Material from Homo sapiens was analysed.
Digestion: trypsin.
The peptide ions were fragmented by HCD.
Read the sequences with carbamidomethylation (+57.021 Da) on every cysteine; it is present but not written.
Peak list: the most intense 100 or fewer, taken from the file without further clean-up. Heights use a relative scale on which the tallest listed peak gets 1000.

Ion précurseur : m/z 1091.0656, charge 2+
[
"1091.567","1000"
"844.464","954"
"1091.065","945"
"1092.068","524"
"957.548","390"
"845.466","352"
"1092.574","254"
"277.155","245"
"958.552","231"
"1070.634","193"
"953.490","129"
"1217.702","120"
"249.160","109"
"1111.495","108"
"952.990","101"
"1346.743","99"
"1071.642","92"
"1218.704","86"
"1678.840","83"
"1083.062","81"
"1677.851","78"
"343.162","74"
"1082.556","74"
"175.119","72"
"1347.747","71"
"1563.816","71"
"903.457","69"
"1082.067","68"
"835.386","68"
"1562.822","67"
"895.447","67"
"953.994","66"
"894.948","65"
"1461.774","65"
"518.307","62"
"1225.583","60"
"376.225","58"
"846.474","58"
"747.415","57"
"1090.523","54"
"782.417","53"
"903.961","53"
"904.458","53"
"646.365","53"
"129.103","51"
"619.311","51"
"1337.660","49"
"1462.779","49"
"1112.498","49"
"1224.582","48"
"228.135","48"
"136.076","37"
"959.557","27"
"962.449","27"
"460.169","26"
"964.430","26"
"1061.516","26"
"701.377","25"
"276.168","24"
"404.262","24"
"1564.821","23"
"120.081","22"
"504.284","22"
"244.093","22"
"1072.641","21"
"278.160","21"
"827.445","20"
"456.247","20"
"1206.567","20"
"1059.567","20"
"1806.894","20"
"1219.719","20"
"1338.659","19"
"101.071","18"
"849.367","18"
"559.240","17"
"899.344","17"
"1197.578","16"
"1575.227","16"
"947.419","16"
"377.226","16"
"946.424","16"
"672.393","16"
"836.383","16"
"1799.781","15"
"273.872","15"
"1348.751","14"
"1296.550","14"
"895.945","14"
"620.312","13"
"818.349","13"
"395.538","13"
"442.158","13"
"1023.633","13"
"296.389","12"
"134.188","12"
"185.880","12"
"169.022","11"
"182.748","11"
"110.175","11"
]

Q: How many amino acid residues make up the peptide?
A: It has 19 residues.

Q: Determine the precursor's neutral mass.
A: First m/z − 1.00728, then × 2: 2180.117 Da.

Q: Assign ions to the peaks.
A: 101.071 [Imm-Q], 120.081 [Imm-F], 136.076 [Imm-Y], 175.119 [y1], 228.135 [int. VQ], 244.093 [int. QD], 249.160 [a2], 276.168 [y2], 277.155 [b2], 278.160 [b2 M+1], 343.162 [int. VQD], 376.225 [b3], 377.226 [b3 M+1], 404.262 [y3], 456.247 [int. LVQD], 460.169 [int. QDTD], 504.284 [b4], 518.307 [y4], 619.311 [b5], 620.312 [b5 M+1], 646.365 [y6], 747.415 [y7], 827.445 [y8-NH3], 835.386 [b7], 836.383 [b7 M+1], 844.464 [y8], 845.466 [y8 M+1], 846.474 [y8 M+2], 894.948 [y16-NH3^2], 895.447 [y16-NH3^2 M+1], 895.945 [y16-NH3^2 M+2], 903.457 [y16^2], 903.961 [y16^2 M+1], 904.458 [y16^2 M+2], 946.424 [b8-H2O], 952.990 [y17^2], 953.490 [b17^2], 953.994 [b17^2 M+1], 957.548 [y9], 958.552 [y9 M+1], 959.557 [y9 M+2], 964.430 [b8], 1070.634 [y10], 1071.642 [y10 M+1], 1072.641 [y10 M+2], 1082.067 [precursor-H2O^2], 1091.065 [precursor^2], 1091.567 [precursor^2 M+1], 1092.068 [precursor^2 M+2], 1092.574 [precursor^2 M+3], 1111.495 [b9], 1112.498 [b9 M+1], 1206.567 [b10-H2O], 1217.702 [y11], 1218.704 [y11 M+1], 1224.582 [b10], 1225.583 [b10 M+1], 1337.660 [b11], 1338.659 [b11 M+1], 1346.743 [y12], 1347.747 [y12 M+1], 1348.751 [y12 M+2], 1461.774 [y13], 1462.779 [y13 M+1], 1562.822 [y14], 1563.816 [y14 M+1], 1564.821 [y14 M+2], 1677.851 [y15], 1678.840 [y15 M+1]

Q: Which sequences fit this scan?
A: YLVQDTDEFILPTGANKTR
Assignment confidence: confident
Alternatives: none in contention

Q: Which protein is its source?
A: Mitochondrial import inner membrane translocase subunit Tim23 (TIMM23, O14925), residues 52 to 70.

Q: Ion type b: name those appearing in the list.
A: b2, b3, b4, b5, b7, b8, b9, b10, b11 and b17.

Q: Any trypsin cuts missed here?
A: Count: 1. Location: after K17.